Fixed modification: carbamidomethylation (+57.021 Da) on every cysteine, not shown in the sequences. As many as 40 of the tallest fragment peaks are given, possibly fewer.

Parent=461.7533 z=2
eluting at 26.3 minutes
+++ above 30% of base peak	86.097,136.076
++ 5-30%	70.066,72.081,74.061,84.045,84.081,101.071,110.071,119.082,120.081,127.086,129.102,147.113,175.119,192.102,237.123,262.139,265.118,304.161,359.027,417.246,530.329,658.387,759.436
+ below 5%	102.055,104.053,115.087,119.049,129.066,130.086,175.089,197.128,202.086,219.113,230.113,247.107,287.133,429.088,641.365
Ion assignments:
m/z 175.119: y1
m/z 304.161: y2
m/z 417.246: y3
m/z 530.329: y4
m/z 658.387: y5
m/z 759.436: y6
m/z 265.118: b2
m/z 287.133: y2-17
m/z 641.365: y5-17
m/z 247.107: b2-18
m/z 237.123: a2
m/z 230.113: int TQ
m/z 74.061: imm T
m/z 84.045: imm E-18
m/z 86.097: imm L/I
m/z 101.071: imm Q
m/z 102.055: imm E
m/z 136.076: imm Y
First choice: YTQLIER
Probability correct: 0.99
Modified residues: none
Precursor error: +0.1 ppm
Bond coverage: 6 of 6
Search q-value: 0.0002
Source protein: Small ribosomal subunit protein uS15 (rpsO, P0ADZ4)
Taxon: Escherichia coli
Neutral mass: 921.492 Da
Order taken from the database: none

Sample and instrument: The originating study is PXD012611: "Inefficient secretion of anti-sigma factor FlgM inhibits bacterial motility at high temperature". Species of origin: Escherichia coli. Recorded for this sample: run type: fraction series; material: cells; pool: peptides of all growth temperatures (37°C and 42°C); extract: high pH reversed-phase peptide fraction. enzyme=trypsin. Instrument of acquisition: Q Exactive.